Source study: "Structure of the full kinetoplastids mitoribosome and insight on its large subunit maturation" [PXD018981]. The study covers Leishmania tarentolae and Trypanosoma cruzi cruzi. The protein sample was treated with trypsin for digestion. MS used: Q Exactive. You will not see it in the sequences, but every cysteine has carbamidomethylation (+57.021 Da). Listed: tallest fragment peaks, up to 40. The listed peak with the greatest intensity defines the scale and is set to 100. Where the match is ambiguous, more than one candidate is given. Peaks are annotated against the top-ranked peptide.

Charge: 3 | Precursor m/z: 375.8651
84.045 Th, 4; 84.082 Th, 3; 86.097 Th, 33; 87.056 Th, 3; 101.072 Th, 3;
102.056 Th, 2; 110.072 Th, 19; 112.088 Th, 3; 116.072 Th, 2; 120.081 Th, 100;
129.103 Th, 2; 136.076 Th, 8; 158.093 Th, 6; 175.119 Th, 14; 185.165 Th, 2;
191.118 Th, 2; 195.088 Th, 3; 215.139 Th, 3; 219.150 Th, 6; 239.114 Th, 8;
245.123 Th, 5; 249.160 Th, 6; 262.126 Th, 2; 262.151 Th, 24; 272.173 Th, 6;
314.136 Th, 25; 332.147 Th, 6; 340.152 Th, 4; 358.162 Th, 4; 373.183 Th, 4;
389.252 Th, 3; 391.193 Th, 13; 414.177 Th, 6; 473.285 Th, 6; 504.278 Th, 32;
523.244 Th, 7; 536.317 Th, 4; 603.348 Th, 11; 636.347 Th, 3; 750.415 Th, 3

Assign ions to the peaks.
175.119 y1 +R
262.151 y2 +S
391.193 y3 +E
504.278 y4 +L
603.348 y5 +V
750.415 y6 +F
239.114 b2 +HT
523.244 b4 +HF
262.126 b4 2+
158.093 y1-NH3
245.123 y2-NH3
373.183 y3-H2O
358.162 b3-H2O
84.045 E-H2O immonium
86.097 L/I immonium
102.056 E immonium
110.072 H immonium
112.088 R-NH3 immonium
120.081 F immonium

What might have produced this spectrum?
HTHFVLESR - confident

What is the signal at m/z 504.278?
Identity of m/z 504.278: y4 - the last 4 residues (LESR), charge 1+.

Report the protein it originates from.
Uncharacterized protein (LtaPh_0704600, A0A640K9I7, Leishmania tarentolae), residues 21 to 29; number of other genes with the same peptide: 3.

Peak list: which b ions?
b2 and b4.